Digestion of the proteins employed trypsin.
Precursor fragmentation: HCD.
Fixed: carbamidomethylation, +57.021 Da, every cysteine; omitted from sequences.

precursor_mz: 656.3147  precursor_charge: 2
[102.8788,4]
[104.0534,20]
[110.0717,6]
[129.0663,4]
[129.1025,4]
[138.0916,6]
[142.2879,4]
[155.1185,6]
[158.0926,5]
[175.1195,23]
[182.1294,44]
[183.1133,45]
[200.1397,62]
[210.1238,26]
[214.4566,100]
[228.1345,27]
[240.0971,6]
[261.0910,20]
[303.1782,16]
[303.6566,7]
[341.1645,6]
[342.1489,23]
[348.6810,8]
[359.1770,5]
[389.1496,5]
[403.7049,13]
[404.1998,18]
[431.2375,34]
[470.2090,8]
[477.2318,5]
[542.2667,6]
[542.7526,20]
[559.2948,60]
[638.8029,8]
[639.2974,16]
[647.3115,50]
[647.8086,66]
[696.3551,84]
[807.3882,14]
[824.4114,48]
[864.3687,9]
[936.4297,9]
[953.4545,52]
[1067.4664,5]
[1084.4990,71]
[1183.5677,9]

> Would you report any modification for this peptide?
No, nothing to report.

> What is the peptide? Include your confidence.
  QVMEQHQQQR: 0.99

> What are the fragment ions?
175.1195 (y1 +R) | 303.1782 (y2 +Q) | 431.2375 (y3 +Q) | 559.2948 (y4 +Q) | 696.3551 (y5 +H) | 348.6810 (y5++) | 824.4114 (y6 +Q) | 953.4545 (y7 +E) | 477.2318 (y7++) | 1084.4990 (y8 +M) | 542.7526 (y8++) | 1183.5677 (y9 +V) | 228.1345 (b2 +QV) | 359.1770 (b3 +M) | 158.0926 (y1-NH3) | 542.2667 (y4-NH3) | 807.3882 (y6-NH3) | 404.1998 (y6-NH3++) | 936.4297 (y7-NH3) | 1067.4664 (y8-NH3) | 210.1238 (b2-H2O) | 341.1645 (b3-H2O) | 342.1489 (b3-NH3) | 470.2090 (b4-H2O) | 864.3687 (b7-NH3) | 200.1397 (a2) | 647.3115 (precursor-H2O++) | 647.8086 (precursor-NH3++) | 261.0910 (ME internal) | 389.1496 (MEQ internal) | 104.0534 (imm. M) | 110.0717 (imm. H)